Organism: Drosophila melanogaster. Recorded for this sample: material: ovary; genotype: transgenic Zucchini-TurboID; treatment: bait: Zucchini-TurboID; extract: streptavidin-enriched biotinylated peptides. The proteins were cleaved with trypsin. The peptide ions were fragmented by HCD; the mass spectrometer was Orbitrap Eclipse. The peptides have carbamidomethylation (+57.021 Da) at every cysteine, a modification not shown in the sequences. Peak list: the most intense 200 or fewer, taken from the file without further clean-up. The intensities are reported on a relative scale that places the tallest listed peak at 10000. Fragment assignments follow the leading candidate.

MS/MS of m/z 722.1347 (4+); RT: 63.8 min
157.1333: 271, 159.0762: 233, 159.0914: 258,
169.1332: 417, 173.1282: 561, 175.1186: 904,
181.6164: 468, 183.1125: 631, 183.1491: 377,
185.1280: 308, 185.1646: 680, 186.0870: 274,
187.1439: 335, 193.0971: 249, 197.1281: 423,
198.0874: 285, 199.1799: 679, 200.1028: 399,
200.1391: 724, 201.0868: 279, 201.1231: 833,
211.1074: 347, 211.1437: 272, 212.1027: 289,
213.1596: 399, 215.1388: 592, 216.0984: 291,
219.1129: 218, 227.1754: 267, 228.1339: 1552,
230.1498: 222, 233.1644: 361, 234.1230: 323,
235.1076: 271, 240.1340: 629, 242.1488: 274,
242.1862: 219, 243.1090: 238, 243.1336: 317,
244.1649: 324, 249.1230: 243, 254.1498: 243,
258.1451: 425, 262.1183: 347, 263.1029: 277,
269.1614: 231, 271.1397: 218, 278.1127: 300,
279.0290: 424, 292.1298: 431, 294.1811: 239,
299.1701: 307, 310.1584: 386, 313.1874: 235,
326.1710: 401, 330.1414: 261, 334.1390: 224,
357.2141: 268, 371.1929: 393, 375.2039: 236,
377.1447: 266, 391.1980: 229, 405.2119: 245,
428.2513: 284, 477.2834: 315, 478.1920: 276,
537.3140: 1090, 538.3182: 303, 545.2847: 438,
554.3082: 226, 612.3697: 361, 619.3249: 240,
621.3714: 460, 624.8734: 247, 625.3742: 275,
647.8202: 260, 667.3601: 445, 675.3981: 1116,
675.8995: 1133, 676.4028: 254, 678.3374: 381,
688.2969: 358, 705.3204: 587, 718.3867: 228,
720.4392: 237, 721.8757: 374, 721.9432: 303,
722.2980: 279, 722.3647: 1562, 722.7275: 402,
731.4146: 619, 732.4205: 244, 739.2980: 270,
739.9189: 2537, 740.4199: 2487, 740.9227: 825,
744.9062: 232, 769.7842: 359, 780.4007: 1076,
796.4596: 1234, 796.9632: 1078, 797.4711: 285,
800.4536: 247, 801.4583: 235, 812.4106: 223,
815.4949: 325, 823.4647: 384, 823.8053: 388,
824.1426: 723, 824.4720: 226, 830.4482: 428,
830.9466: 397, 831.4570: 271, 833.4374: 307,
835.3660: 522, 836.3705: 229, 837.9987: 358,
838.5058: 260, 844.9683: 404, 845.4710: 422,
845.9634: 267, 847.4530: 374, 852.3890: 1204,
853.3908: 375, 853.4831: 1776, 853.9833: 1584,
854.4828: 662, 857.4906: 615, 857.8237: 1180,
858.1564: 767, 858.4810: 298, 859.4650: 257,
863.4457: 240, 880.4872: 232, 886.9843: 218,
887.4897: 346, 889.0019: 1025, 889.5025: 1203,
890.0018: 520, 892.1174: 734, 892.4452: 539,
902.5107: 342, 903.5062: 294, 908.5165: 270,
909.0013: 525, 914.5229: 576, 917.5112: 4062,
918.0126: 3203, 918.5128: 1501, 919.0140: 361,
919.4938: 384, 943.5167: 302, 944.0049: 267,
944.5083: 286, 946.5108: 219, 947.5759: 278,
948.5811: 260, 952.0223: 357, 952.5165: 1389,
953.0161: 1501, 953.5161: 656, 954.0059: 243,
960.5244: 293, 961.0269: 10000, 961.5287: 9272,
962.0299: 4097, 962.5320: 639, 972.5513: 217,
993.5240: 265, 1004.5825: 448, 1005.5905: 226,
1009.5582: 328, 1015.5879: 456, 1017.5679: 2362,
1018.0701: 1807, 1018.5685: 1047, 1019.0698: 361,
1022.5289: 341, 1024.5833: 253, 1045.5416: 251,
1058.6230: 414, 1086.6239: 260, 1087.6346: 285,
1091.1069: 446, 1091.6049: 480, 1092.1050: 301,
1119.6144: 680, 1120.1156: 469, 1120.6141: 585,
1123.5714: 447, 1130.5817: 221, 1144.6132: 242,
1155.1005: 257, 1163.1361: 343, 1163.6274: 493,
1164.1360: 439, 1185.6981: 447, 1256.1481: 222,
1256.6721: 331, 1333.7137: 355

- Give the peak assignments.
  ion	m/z
y1 +R	175.1186
y10++	624.8734
y11++ +T	675.3981
y12++ +E	739.9189
y13++ +I	796.4596
y14++ +N	853.4831
y15++ +A	889.0019
y16++ +G	917.5112
y17++ +S	961.0269
y18++ +I	1017.5679
y19++ +F	1091.1069
y20++ +G	1119.6144
y21++ +S	1163.1361
b2 +IN	228.1339
b3 +F	375.2039
b7	705.3204
b8 +F	852.3890
y14-NH3++	844.9683
y15-NH3++	880.4872
y16-NH3++	909.0013
y17-H2O++	952.0223
y17-NH3++	952.5165
b2-NH3	211.1074
b7-NH3	688.2969
b8-NH3	835.3660
a2	200.1391
int(AI-CO)	157.1333
int(AS)	159.0762
int(IS-CO)	173.1282
int(IS-H2O)	183.1125
int(AI)	185.1280
int(AN)	186.0870
int(ASG-H2O)	198.0874
int(LL-CO)	199.1799
int(IS)	201.1231
int(IE-CO)	215.1388
int(ASG)	216.0984
int(LL)	227.1754
int(EK-CO)	230.1498
int(NF-CO)	234.1230
int(FD-CO)	235.1076
int(EK-H2O)	240.1340
int(GAN)	243.1090
int(IE)	243.1336
int(EK)	258.1451
int(NF)	262.1183
int(FD)	263.1029
int(SGF)	292.1298
int(ANI)	299.1701
int(SGAN)	330.1414
int(FDA)	334.1390
int(NFD)	377.1447
int(SGFI)	405.2119
y10++ isotope	625.3742
y11++ isotope	675.8995
y11++ 2nd isotope	676.4028
y12++ isotope	740.4199
y12++ 2nd isotope	740.9227
y13++ isotope	796.9632
y13++ 2nd isotope	797.4711
b8-NH3 isotope	836.3705
y14-NH3++ isotope	845.4710
b8 isotope	853.3908
y14++ isotope	853.9833
y14++ 2nd isotope	854.4828
y15++ isotope	889.5025
y15++ 2nd isotope	890.0018
y16++ isotope	918.0126
y16++ 2nd isotope	918.5128
y16++ 3rd isotope	919.0140
y17-NH3++ isotope	953.0161
y17-NH3++ 2nd isotope	953.5161
y17++ isotope	961.5287
y17++ 2nd isotope	962.0299
y17++ 3rd isotope	962.5320
y18++ isotope	1018.0701
y18++ 2nd isotope	1018.5685
y18++ 3rd isotope	1019.0698
y19++ isotope	1091.6049
y19++ 2nd isotope	1092.1050
y20++ isotope	1120.1156
y20++ 2nd isotope	1120.6141

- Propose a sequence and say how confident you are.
  INFDASGFISGANIETYLLEKSRAIR, 0.98

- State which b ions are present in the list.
  b2, b3, b7 and b8.